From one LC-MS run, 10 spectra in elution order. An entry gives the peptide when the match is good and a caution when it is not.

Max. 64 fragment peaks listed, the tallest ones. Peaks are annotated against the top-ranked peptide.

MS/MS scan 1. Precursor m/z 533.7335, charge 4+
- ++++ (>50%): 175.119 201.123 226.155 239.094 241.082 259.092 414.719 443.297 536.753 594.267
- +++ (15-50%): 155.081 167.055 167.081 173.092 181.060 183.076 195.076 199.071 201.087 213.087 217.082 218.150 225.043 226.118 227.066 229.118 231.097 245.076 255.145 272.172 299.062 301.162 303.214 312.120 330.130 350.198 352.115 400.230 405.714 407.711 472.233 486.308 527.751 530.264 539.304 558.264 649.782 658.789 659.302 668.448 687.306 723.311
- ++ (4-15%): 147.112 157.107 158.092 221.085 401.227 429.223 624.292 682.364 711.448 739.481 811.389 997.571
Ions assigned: 157.107 y1-18, 158.092 y1-17, 175.119 y1, 255.145 y2-17, 272.172 y2, 301.162 b3, 350.198 y5^2, 400.230 y3, 401.227 a4, 405.714 y6-18^2, 414.719 y6^2, 429.223 b4, 472.233 y7^2, 527.751 y8-18^2, 530.264 a5, 536.753 y8^2, 539.304 y4-17, 558.264 b5, 594.267 y9^2, 649.782 y10-18^2, 658.789 y10^2, 682.364 y5-17, 687.306 b6, 723.311 y11^2
ID: GSRQEEEEDEDEE(+14.02)RQPR (0.70); GSRQEEEEDEDEER(+14.02)QPR (0.15); GSRQEEEEDEDE(+14.02)ERQPR (0.05)

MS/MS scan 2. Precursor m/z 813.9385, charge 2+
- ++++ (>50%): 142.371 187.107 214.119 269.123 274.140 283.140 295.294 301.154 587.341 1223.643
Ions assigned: 187.107 int SV, 214.119 b2, 269.123 int PNG, 274.140 int SVS, 283.140 b3-18, 301.154 b3, 587.341 y5
ID: VNSVSPNGLATPLTEK (0.60)

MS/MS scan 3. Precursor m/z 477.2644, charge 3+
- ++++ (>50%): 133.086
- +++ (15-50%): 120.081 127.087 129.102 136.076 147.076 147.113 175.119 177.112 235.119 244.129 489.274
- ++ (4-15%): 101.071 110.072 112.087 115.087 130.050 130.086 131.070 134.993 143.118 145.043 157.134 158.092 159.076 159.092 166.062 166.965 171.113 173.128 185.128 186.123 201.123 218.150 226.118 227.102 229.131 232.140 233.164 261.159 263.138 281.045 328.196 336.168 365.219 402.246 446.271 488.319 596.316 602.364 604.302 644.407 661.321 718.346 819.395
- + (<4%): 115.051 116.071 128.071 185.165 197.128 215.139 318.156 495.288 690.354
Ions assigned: 112.087 imm. R-17, 158.092 y1-17, 175.119 y1, 229.131 b2, 232.140 y2, 328.196 b3, 402.246 y4, 489.274 y5, 495.288 b5-17, 604.302 y6, 661.321 y7, 718.346 y8, 819.395 y9
ID: GK(+43.01)VALVTGGDSGIGR (0.35); (+43.01)-GKVALVTGGDSGIGR (0.05)

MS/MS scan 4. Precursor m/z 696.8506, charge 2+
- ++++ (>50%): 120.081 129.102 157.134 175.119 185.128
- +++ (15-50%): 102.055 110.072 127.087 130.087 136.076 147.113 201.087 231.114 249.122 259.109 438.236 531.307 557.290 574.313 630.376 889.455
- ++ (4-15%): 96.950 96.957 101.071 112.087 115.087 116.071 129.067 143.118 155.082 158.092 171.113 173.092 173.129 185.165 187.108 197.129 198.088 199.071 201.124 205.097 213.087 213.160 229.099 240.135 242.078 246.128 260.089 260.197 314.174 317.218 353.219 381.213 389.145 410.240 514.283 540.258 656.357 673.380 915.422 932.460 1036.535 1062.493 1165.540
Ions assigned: 102.055 imm. E, 112.087 imm. R-17, 120.081 imm. F, 157.134 a2, 158.092 y1-17, 175.119 y1, 185.128 b2, 242.078 int GSD-18, 260.089 int GSD, 314.174 b3, 557.290 y4-17, 574.313 y4, 656.357 y5-17, 673.380 y5, 932.460 y8, 1062.493 y9-17
ID: IAEFGSDVPMK(+43.01)R (0.60)

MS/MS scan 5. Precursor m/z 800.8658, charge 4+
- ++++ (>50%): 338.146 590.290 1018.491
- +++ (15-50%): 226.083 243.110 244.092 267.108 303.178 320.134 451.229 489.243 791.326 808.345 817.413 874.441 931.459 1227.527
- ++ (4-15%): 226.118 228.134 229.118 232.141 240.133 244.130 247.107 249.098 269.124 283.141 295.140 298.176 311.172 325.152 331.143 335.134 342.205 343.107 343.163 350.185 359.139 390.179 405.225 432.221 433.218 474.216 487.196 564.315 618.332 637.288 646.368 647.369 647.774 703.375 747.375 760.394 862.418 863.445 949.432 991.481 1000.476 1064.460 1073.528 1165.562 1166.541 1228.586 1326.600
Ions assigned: 228.134 int QV, 232.141 y2, 243.110 int NQ, 244.092 int DQ, 269.124 int GNP, 298.176 int PIS, 303.178 y3, 335.134 int YGN, 343.163 int QVD, 359.139 int NPM(+15.99), 432.221 y4, 474.216 b4, 487.196 int PM(+15.99)NQ, 489.243 y5, 590.290 y6, 637.288 b5, 647.774 b11^2, 703.375 y7, 760.394 y8, 791.326 b7-17, 808.345 b7, 817.413 y9, 874.441 y10, 931.459 y11, 1000.476 y12-18, 1018.491 y12
ID: KTDEYGNPM(+15.99)NQVDQYGNPISGGGGLTGEAGR at M+2 (0.85); KTDEYGNPM(+15.99)NQVDQYGN(+0.98)PISGGGGLTGEAGR at M+1 (0.05)

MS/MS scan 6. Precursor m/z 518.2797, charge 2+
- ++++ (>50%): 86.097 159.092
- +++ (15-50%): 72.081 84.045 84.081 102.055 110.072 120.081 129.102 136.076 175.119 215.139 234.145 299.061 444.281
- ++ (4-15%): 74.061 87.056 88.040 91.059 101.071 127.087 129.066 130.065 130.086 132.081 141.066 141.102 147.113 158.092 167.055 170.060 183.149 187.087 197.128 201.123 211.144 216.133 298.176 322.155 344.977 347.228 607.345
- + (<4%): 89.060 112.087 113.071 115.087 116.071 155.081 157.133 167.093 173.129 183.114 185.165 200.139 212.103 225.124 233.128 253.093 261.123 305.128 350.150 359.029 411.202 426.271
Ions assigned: 84.045 imm. E-18, 84.081 imm. K-17, 86.097 imm. L/I, 102.055 a1, 129.102 y1-18, 130.086 y1-17, 136.076 imm. Y, 147.113 y1, 159.092 imm. W, 173.129 int LS-28, 183.114 int LS-18, 183.149 int PL-28, 201.123 int LS, 211.144 int PL, 215.139 a2, 216.133 y2-18, 225.124 b2-18, 233.128 int YP-28, 234.145 y2, 261.123 int YP, 298.176 int PLS, 322.155 int WY-28, 347.228 y3, 350.150 int WY, 411.202 b3-18, 426.271 y4-18, 444.281 y4, 607.345 y5
ID: ELWYPLSK (0.98)
Error: +1.1 ppm

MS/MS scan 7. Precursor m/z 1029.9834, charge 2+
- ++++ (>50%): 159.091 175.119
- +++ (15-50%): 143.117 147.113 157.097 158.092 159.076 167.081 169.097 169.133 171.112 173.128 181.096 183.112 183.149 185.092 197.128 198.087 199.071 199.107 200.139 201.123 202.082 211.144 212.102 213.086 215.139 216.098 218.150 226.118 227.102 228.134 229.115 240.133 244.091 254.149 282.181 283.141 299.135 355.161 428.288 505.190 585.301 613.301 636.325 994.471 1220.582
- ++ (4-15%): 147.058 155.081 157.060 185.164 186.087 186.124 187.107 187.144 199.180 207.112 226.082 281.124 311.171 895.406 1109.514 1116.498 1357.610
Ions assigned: 158.092 y1-17, 159.091 imm. W, 175.119 y1, 198.087 b3-18, 216.098 b3, 299.135 b4-18, 636.325 y5, 895.406 y8, 994.471 y9, 1357.610 y12
ID: GGTTLNSATFDVSGDGFWAR (0.90)
Error: +3.9 ppm

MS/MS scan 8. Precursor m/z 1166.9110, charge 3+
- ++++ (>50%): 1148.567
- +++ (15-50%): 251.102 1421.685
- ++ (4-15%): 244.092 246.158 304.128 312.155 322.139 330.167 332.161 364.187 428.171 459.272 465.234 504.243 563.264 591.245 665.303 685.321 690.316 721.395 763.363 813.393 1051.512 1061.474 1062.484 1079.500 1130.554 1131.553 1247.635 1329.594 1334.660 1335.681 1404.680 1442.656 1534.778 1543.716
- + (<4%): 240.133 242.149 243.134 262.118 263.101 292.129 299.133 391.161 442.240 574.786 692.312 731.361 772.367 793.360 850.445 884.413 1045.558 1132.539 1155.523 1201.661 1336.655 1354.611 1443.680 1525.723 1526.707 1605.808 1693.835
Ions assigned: 244.092 int NE, 246.158 y2, 251.102 b2, 292.129 int YQ, 299.133 int PSN, 304.128 int TGY-18, 312.155 int DIT-18, 322.139 int TGY, 330.167 int DIT, 364.187 b3, 442.240 y4-17, 459.272 y4, 465.234 b4, 504.243 b5-18, 574.786 y10^2, 665.303 b12^2, 685.321 b6, 721.395 y6, 763.363 b14-18^2, 772.367 b14^2, 813.393 b7, 850.445 y7, 884.413 b8, 1051.512 y9, 1130.554 y10-18, 1131.553 y10-17, 1148.567 y10, 1247.635 y11, 1329.594 b12, 1334.660 y12, 1404.680 y13-17, 1421.685 y13, 1442.656 b13, 1525.723 b14-18, 1526.707 b14-17, 1534.778 y14, 1543.716 b14, 1605.808 y15
ID: SYITGYQASKDDITVYSALSSVPSNEYVNVAR at M+1 (0.99)

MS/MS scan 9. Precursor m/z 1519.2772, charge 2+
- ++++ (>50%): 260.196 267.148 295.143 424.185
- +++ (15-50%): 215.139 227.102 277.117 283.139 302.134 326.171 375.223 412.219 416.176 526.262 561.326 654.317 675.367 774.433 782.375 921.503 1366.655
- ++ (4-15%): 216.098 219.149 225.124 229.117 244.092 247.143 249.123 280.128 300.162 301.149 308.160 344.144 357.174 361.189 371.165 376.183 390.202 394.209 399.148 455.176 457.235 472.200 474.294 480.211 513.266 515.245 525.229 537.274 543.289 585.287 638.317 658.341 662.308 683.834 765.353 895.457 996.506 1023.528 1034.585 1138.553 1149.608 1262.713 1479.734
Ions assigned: 215.139 int LT, 216.098 int QD-28, 219.149 int FV-28, 227.102 int PE, 229.117 int DL, 244.092 int QD, 247.143 int FV, 249.123 int FE-28, 260.196 y2, 267.148 a2, 277.117 int FE, 283.139 int VNS-18, 295.143 b2, 301.149 int VNS, 302.134 int SVD, 344.144 int DLD, 357.174 int LQD, 361.189 int FVN, 371.165 int NQQ, 375.223 y3, 376.183 int DLF, 390.202 int FEL, 394.209 int PEK(+57.02)-18, 412.219 int PEK(+57.02), 416.176 int NSVD, 424.185 b3, 472.200 int QDLD, 474.294 y4, 513.266 int TPEK(+57.02), 526.262 int PEK(+57.02)N, 537.274 b4, 561.326 y5, 638.317 b5, 654.317 int PEK(+57.02)NQ, 658.341 y6-17, 675.367 y6, 774.433 y7, 782.375 int PEK(+57.02)NQQ, 921.503 y8, 1034.585 y9, 1149.608 y10
ID: FFELTPEK(+57.02)NQQLQDLDLFVNSVDLK (0.40); FFELTPEKNQQLQD(+57.02)LDLFVNSVDLK (0.10); FFELTPE(+57.02)KNQQLQDLDLFVNSVDLK (0.10); FFEITPE(+57.02)KNQQLQDLDIFVNSVDIK (0.10)

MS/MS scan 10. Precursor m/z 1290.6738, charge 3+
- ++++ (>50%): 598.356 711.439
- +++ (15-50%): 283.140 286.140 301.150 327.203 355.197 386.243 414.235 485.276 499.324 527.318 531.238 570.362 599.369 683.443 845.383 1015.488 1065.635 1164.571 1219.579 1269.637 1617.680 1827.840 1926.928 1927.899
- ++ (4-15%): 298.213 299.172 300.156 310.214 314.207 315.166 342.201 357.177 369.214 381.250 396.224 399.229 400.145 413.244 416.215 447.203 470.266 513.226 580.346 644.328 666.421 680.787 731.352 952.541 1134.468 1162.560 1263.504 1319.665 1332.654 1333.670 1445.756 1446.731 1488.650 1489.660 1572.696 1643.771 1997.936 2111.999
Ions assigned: 327.203 a4, 355.197 b4, 731.352 y6, 845.383 y7, 1015.488 y9, 1162.560 y10, 1219.579 y11, 1332.654 y12, 1445.756 y13
ID: LSPGDVFVIPASHPVAVKASSN(+0.98)LHLLGFGINAENNQR (0.45); LSPGDVFVIPASHPVAVKASSNLHLLGFGINAENNQR at M+1 (0.10)

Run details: Digestion was done with trypsin. Tandem mass spectra were obtained by HCD.